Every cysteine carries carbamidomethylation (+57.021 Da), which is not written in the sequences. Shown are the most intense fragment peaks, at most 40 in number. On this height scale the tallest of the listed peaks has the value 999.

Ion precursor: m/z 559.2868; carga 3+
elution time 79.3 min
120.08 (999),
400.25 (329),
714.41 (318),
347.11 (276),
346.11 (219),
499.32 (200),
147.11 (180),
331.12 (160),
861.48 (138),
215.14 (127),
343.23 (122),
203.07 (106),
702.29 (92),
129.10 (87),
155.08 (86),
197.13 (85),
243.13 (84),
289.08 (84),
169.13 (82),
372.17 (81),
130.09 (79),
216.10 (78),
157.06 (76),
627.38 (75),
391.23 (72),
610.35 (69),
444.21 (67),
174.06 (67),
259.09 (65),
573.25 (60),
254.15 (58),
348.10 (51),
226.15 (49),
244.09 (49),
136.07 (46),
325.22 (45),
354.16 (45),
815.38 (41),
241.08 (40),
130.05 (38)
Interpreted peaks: 147.11 -> y1 +K, 343.23 -> y3 +PV, 400.25 -> y4 +G, 499.32 -> y5 +V, 627.38 -> y6 +Q, 714.41 -> y7 +S, 861.48 -> y8 +F, 203.07 -> b2 +SD, 331.12 -> b3 +Q, 444.21 -> b4 +L, 573.25 -> b5 +E, 702.29 -> b6 +E, 815.38 -> b7 +L, 129.10 -> y1-H2O, 130.09 -> y1-NH3, 325.22 -> y3-H2O, 610.35 -> y6-NH3, 155.08 -> GP internal, 169.13 -> PV-CO internal, 197.13 -> PV internal, 215.14 -> LE-CO internal, 216.10 -> SQ internal, 241.08 -> EE-H2O internal, 243.13 -> LE internal, 244.09 -> DQ internal, 254.15 -> VGP internal, 259.09 -> EE internal, 354.16 -> LEE-H2O internal, 372.17 -> LEE internal, 120.08 -> imm(F)
Putative IDs: {"SDQLEELFSQVGPVK": "very strong"}
PTMs: none
Molecular formula: C74H118N18O26
Calculated monoisotopic mass: 1674.8465 Da
Backbone bonds with an ion: 12 of 14
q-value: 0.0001
From protein: RNA-binding protein 28 (Rbm28, Q8CGC6)
Location: 17-31
Organism: Mus musculus
Measured neutral mass: 1674.839 Da

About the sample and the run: The analysed material came from Mus musculus. Recorded for this sample: material: male germ cells; fraction: fraction 2. Digest: trypsin. The instrument was Q Exactive HF, and the fragmentation method was HCD.